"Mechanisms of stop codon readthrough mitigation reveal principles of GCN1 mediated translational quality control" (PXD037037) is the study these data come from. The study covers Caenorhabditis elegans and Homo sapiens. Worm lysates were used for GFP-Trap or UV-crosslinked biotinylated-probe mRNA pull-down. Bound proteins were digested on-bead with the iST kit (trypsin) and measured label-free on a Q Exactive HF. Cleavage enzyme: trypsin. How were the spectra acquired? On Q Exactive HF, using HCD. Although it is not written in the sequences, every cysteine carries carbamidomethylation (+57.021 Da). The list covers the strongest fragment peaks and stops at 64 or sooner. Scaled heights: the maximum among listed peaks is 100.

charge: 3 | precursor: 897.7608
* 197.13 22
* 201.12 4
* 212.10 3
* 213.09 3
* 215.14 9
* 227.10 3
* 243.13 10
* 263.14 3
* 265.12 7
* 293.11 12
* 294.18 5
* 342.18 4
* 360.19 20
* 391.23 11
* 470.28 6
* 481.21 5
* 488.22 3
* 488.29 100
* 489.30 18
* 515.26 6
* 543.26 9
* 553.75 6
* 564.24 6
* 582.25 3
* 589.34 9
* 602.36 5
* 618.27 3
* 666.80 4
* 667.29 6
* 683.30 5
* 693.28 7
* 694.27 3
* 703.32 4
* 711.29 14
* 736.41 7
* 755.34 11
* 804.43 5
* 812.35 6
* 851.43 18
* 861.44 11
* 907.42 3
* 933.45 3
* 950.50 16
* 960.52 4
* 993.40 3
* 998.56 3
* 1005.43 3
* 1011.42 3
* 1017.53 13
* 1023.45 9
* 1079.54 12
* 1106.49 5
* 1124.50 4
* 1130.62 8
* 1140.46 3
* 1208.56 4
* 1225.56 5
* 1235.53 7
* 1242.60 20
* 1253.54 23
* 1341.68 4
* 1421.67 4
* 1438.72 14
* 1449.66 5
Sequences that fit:
1. IEYHPN[Deamidated]GPNTEPVYEVDFTPPFK (prob. 0.98)
Modifications: deamidation on N6
Precursor mass error: +2.4 ppm
Intensity explained: 75%
Cleavages seen: 17 of 22
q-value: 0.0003
From protein: Lysine--tRNA ligase (kars-1, Q22099)
Protein positions: 350-372
Protein's organism: Caenorhabditis elegans
Measured neutral mass: 2690.261 Da
Residues whose order the peaks leave open: I1-E2, Y3-H4, P5-N6, P8-N9, F22-K23
Marked peaks: 197.13 (internal PV) | 212.10 (internal PN) | 213.09 (internal PN[Deamidated]) | 215.14 (a_2) | 227.10 (internal EP) | 243.13 (b_2) | 263.14 (internal VY) | 265.12 (internal EY-CO) | 293.11 (internal EY) | 294.18 (y_2) | 360.19 (y_6-NH3 2+) | 391.23 (y_3) | 470.28 (y_4-H2O) | 481.21 (internal PN[Deamidated]GPN) | 488.29 (y_4) | 515.26 (a_4) | 543.26 (b_4) | 553.75 (b_10-H2O 2+) | 582.25 (internal PN[Deamidated]GPNT) | 589.34 (y_5) | 618.27 (b_11-H2O 2+) | 666.80 (b_12-H2O 2+) | 667.29 (b_12-NH3 2+) | 736.41 (y_6) | 755.34 (b_6) | 812.35 (b_7) | 851.43 (y_7) | 950.50 (y_8) | 1023.45 (b_9) | 1079.54 (y_9) | 1106.49 (b_10-H2O) | 1124.50 (b_10) | 1235.53 (b_11-H2O) | 1242.60 (y_10) | 1253.54 (b_11) | 1341.68 (y_11) | 1421.67 (a_13) | 1438.72 (y_12) | 1449.66 (b_13)